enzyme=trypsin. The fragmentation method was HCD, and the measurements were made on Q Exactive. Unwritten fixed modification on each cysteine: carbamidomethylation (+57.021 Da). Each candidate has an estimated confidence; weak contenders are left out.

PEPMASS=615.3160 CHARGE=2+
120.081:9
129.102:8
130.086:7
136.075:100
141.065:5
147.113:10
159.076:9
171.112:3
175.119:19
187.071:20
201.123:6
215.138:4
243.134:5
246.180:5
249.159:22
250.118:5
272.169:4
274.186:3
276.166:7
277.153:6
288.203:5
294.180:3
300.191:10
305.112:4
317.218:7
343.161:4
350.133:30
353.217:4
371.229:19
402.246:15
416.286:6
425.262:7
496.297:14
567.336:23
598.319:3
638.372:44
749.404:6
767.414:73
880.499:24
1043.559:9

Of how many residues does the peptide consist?
Residue count: 11.

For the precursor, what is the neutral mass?
By the relation M = (m/z − 1.00728) × 2, M is 1228.617 Da.

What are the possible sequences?
GEYIEAAAHLR, probability 99%

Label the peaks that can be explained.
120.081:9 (none)
129.102:8 (none)
130.086:7 (none)
136.075:100 (imm(Y))
141.065:5 (none)
147.113:10 (none)
159.076:9 (a2+)
171.112:3 (none)
175.119:19 (y1+)
187.071:20 (b2+)
201.123:6 (none)
215.138:4 (internal-IE-CO)
243.134:5 (internal-IE)
246.180:5 (none)
249.159:22 (internal-YI-CO)
250.118:5 (none)
272.169:4 (none)
274.186:3 (none)
276.166:7 (none)
277.153:6 (internal-YI)
288.203:5 (y2+)
294.180:3 (none)
300.191:10 (none)
305.112:4 (none)
317.218:7 (none)
343.161:4 (internal-EAAA)
350.133:30 (b3+)
353.217:4 (none)
371.229:19 (none)
402.246:15 (none)
416.286:6 (none)
425.262:7 (y3+)
496.297:14 (y4+)
567.336:23 (y5+)
598.319:3 (none)
638.372:44 (y6+)
749.404:6 (y7-H2O+)
767.414:73 (y7+)
880.499:24 (y8+)
1043.559:9 (y9+)

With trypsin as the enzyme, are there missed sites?
None present.

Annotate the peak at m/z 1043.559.
Ion: y9+. m/z: 1043.559. Corresponds to the last 9 residues (YIEAAAHLR), charge 1+.

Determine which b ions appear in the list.
b2 and b3.

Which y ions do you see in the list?
y1, y2, y3, y4, y5, y6, y7, y8 and y9.